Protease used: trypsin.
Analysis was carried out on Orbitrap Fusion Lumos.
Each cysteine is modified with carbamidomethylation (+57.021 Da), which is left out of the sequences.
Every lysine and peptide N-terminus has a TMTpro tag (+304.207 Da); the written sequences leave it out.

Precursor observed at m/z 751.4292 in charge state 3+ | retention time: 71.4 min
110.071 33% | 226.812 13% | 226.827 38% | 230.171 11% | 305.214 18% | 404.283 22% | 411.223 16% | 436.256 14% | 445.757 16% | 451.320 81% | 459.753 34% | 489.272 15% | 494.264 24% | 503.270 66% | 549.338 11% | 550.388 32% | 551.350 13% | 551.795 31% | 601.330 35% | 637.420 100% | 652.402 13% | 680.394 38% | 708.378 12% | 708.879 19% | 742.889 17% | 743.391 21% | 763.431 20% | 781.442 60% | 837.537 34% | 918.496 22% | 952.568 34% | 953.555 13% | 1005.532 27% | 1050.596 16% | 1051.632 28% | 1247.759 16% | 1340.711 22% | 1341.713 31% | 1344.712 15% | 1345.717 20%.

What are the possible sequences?
VFQ(deam)THSPVVDSISVK (confidence 0.99)

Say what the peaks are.
637.420 (y3+) | 451.320 (y1+) | 503.270 (b6++) | 781.442 (b4+) | 680.394 (b3+) | 601.330 (b8++) | 952.568 (y6+) | 837.537 (y5+) | 459.753 (b5++) | 110.071 (Imm-H) | 550.388 (y2+) | 551.795 (b7++) | 1051.632 (y7+) | 1005.532 (b6+) | 494.264 (b6-H2O++) | 404.283 (b1+) | 918.496 (b5+) | 743.391 (b11-H2O++ iso1) | 763.431 (b4-H2O+) | 708.879 (b10++ iso1) | 305.214 (cleaved tag) | 742.889 (b11-H2O++) | 1247.759 (y9+) | 411.223 (int. PVVD) | 551.350 (b2+) | 652.402 (a3+) | 708.378 (b10++)

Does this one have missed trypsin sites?
Count: 0.

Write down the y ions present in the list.
y1, y2, y3, y5, y6, y7 and y9.

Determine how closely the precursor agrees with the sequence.
The computed m/z is 751.4309; the error is therefore -2.3 ppm.

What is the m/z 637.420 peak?
At m/z 637.420: y3+, corresponding to the last 3 residues (SVK), charge 1+.